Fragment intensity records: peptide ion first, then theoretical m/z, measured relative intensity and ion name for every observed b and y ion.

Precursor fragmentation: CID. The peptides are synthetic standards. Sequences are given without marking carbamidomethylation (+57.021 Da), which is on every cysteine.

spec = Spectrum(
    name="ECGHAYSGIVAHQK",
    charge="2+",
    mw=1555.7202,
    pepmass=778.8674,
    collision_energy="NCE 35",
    masses=[275.17,290.08,347.10,403.15,412.23,431.66,483.27,484.16,488.20,537.29,555.20,573.26,582.34,634.33,641.79,695.42,705.81,718.26,752.44,805.29,839.47,862.31,975.40,1002.54,1073.57,1074.47,1145.50,1210.63,1267.65,1282.56,1410.62],
    heights=[134,27,16,3,375,7,513,350,18,309,424,31,486,407,166,102,1000,431,547,122,640,34,319,941,726,807,252,62,113,285,18],
    assignment=["y2","b2","b3","b7++","y3","b8++","y4","b4","b9++","y10++","b5","b11++","y5","y12++","b12++","y6","b13++","b6","y7","b7","y8","b8","b9","y9","y10","b10","b11","y11","y12","b12","b13"]
)

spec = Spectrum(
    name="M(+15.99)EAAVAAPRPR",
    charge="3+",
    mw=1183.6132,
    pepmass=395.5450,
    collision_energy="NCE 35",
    masses=[175.12,263.17,272.17,277.09,298.68,334.20,348.12,383.74,419.16,419.26,454.77,457.23,505.76,518.23,519.30,525.33,589.27,596.36,660.30,667.40,766.47,837.51],
    heights=[1,11,3,84,42,354,61,436,385,385,1000,3,1,4,163,17,3,2,1,2,1,1],
    assignment=["y1","y4++","y2","b2","y5++","y6++","b3","y7++","b4","y8++","y9++","b9++","b10++","b5","y10++","y4","b6","y5","b7","y6","y7","y8"]
)

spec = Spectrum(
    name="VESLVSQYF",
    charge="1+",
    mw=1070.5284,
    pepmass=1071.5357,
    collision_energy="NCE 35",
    masses=[316.15,329.15,429.23,457.21,528.30,544.24,615.33,643.31,743.39,756.39,843.42,906.46,972.47],
    heights=[13,32,60,29,156,125,49,103,345,46,122,1000,4],
    assignment=["b3","y2","b4","y3","b5","y4","b6","y5","b7","y6","y7","b8","y8"]
)

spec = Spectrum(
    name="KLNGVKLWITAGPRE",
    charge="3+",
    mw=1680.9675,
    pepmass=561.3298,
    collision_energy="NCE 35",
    masses=[201.11,207.13,242.19,265.14,304.16,315.66,320.71,356.23,372.21,377.25,401.21,413.25,458.24,465.25,470.29,512.32,521.79,529.27,577.36,585.84,612.88,630.32,635.37,640.41,641.39,663.88,689.91,720.90,743.40,753.50,777.44,929.48,939.58,1042.57,1052.66,1153.71,1170.66,1326.75],
    heights=[28,3,68,7,25,19,12,41,20,76,131,25,525,92,195,695,44,403,79,47,93,1000,54,122,76,88,50,492,303,128,886,101,292,32,26,2,13,1],
    assignment=["y3++","b4++","b2","y5++","y2","y6++","b6++","b3","y7++","b7++","y3","b4","y4","y8++","b8++","b5","y9++","y5","b10++","y10++","b11++","y6","y11++","b6","b12++","y12++","b13++","y13++","y7","b7","y14++","y8","b8","y9","b9","b10","y10","y12"]
)

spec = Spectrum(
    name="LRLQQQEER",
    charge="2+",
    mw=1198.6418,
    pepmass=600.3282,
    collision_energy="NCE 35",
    masses=[175.12,256.17,270.19,281.14,304.16,320.20,345.16,383.28,384.23,409.19,433.20,448.75,465.74,511.34,513.27,543.79,561.26,639.39,689.32,767.45,817.38,896.49,930.46,1025.54],
    heights=[81,2,69,1,546,7,1,30,16,9,32,17,20,84,8,41,83,73,88,105,114,1000,273,315],
    assignment=["y1","b4++","b2","y4++","y2","b5++","y5++","b3","b6++","y6++","y3","b7++","y7++","b4","b8++","y8++","y4","b5","y5","b6","y6","b7","y7","b8"]
)

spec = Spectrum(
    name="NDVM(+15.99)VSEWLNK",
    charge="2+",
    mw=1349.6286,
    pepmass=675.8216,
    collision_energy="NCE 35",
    masses=[230.08,261.16,329.15,345.18,374.24,438.23,476.18,560.32,561.29,575.25,618.80,662.28,689.36,776.39,791.32,875.46,977.40,1022.50,1090.49,1121.57,1204.53,1236.59],
    heights=[154,222,423,8,188,7,356,417,345,467,104,107,183,964,154,570,207,1000,291,250,215,7],
    assignment=["b2","y2","b3","y5++","y3","y7++","b4","y4","y9++","b5","y10++","b6","y5","y6","b7","y7","b8","y8","b9","y9","b10","y10"]
)

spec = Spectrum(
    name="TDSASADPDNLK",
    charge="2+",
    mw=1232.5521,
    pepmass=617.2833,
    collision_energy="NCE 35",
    masses=[217.08,260.20,304.11,351.18,374.24,375.15,386.70,430.21,462.18,465.73,489.27,509.25,533.22,566.76,586.32,648.25,701.35,745.30,772.38,859.42,860.33,930.45,974.37,1017.48,1087.45,1132.51],
    heights=[143,45,97,1,46,128,1,21,176,10,24,238,240,16,1000,482,865,2,613,952,338,218,49,412,94,4],
    assignment=["b2","y2","b3","y6++","y3","b4","y7++","y8++","b5","y9++","y4","y10++","b6","y11++","y5","b7","y6","b8","y7","y8","b9","y9","b10","y10","b11","y11"]
)

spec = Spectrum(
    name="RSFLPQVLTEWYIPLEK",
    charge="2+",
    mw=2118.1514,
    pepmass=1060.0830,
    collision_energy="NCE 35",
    masses=[389.24,391.21,471.28,486.29,504.29,539.28,586.33,589.81,599.38,601.35,646.35,679.37,729.40,760.90,762.44,808.44,817.44,828.47,865.97,922.51,938.52,941.56,948.52,982.03,987.03,1042.60,1077.56,1171.65,1178.61,1291.69,1357.73,1390.76,1518.82,1520.79,1615.87,1633.87,1728.96,1844.01,1876.03,1963.06,1973.05],
    heights=[12,7,6,550,52,2,4,2,54,9,11,36,30,49,41,7,18,58,9,8,1,76,75,2,14,50,13,169,45,45,96,10,2,158,57,1000,9,34,12,5,22],
    assignment=["y3","b3","b8++","y4","b4","y8++","b10++","y9++","y5","b5","y10++","b11++","b6","b12++","y6","y13++","b13++","b7","b14++","b15++","y15++","b8","y7","y16++","b16++","b9","y8","b10","y9","y10","b11","y11","y12","b12","y13","b13","y14","b15","y15","y16","b16"]
)